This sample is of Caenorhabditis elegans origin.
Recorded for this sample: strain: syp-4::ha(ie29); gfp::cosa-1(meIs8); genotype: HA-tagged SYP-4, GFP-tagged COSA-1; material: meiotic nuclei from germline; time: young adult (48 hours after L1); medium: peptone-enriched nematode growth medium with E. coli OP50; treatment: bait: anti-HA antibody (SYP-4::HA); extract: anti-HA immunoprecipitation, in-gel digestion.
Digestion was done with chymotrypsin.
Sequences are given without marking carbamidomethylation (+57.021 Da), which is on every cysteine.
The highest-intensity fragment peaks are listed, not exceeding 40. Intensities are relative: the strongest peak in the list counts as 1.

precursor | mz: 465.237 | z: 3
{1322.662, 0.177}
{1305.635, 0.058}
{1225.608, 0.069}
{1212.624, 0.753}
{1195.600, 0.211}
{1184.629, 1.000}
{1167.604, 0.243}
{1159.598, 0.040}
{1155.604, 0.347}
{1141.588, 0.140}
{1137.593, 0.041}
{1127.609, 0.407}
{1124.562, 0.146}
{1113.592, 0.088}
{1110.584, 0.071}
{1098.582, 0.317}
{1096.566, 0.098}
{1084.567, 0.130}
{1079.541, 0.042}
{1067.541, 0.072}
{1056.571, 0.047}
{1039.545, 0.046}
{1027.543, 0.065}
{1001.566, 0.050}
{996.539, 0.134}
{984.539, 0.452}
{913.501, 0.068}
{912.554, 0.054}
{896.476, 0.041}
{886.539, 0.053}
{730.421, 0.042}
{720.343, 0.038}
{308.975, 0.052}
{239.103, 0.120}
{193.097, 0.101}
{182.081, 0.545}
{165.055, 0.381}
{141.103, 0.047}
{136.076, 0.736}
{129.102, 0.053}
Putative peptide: APKRPRYDNGGY (prob. 0.99)
PTMs: none
Calculated monoisotopic mass: 1392.6898 Da
Intensity explained: 70%
Backbone bonds with an ion: 6 of 11
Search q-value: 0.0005
Measured neutral mass: 1392.689 Da
Identified fragments:
* 136.076 = Imm-Y
* 141.103 = a2
* 182.081 = y1
* 239.103 = y2
* 984.539 = b8
* 1098.582 = b9
* 1127.609 = a10
* 1137.593 = b10-18
* 1155.604 = b10
* 1184.629 = a11
* 1195.600 = b11-17
* 1212.624 = b11
* 1225.608 = y10
* 1305.635 = y11-17
* 1322.662 = y11